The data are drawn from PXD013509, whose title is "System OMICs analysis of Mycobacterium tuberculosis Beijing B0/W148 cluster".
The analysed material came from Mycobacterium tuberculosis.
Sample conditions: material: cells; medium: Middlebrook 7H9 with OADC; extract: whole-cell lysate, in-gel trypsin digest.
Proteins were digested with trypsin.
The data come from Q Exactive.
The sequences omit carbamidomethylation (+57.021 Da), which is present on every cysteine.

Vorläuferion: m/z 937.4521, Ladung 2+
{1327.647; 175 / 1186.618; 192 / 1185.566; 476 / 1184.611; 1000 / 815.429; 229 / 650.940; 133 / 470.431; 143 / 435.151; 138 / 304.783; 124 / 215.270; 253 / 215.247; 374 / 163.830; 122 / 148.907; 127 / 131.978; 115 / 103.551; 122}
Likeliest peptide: SMSELAAPGNTPSLDEVR
Confidence: 0.60
Competing matches: none
Matched peaks:
y7: 815.429
y11: 1184.611
b4: 435.151